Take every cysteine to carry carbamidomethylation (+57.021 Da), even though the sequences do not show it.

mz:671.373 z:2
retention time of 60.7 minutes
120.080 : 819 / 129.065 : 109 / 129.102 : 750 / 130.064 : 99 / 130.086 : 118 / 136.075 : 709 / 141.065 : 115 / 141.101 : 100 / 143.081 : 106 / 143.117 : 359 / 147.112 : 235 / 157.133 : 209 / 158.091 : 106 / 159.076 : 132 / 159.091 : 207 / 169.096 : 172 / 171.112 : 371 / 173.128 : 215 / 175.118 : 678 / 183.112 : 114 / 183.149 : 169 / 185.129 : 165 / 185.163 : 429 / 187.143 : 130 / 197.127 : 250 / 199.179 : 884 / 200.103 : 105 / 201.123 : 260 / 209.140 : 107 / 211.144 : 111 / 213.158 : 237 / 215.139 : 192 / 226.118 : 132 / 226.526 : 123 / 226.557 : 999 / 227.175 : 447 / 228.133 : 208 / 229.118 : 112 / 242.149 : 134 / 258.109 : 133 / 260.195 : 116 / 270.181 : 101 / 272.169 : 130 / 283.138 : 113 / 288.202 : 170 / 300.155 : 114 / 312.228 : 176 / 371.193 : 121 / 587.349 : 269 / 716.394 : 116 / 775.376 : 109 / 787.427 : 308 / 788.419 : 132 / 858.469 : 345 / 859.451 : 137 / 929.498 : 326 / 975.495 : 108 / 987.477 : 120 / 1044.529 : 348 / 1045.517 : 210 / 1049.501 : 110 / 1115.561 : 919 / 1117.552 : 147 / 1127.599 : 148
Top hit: IIADAAAEGLIQ(deam)R, probability 95%
Explained intensity: 32%
Bonds covered: 8 of 12
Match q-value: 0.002
Order taken from the database: G9-Q12
Assignments:
y1-NH3	158.091
y1	175.118
a2	199.179
b2	227.175
internal-ADA	258.109
internal-IAD	300.155
internal-IADA	371.193
y5	587.349
y6	716.394
y7	787.427
y8	858.469
y9	929.498
y10	1044.529
y11	1115.561

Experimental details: The sample: material: tomb wall material. The digest was prepared with trypsin. Spectra were acquired on Orbitrap Exploris 480.